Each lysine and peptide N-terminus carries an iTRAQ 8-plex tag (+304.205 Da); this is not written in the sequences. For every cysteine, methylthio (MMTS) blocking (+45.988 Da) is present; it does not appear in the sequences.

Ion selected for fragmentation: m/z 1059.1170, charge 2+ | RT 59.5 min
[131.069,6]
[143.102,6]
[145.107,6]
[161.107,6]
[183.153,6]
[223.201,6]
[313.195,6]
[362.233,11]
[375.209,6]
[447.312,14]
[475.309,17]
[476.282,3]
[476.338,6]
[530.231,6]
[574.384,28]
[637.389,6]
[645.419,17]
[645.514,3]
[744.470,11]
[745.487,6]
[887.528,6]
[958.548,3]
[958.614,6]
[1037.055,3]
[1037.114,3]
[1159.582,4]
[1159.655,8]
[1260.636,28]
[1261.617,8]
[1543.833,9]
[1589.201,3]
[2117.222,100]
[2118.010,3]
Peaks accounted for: 362.233 b1, 447.312 a2, 475.309 b2, 574.384 b3, 645.419 b4, 958.614 b7, 1159.582 y13, 1260.636 y14, 1543.833 y17
Best hit: GLVAVITGGASGLGLATAER 90%
Modified residues: only the fixed ones | Elemental formula: C85[13C]7H161N26[15N]O29 | Monoisotopic mass: 2116.2159 Da | Precursor error: +1.7 ppm | Share of listed intensity explained: 38% | Bond coverage: 6 of 19 | Species: Homo sapiens

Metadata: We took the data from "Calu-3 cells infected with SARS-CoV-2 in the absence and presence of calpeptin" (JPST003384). Species: Homo sapiens. The sample: strain: Calu-3; material: cells. Proteins were proteolysed with trypsin. Instrument used: TripleTOF 5600.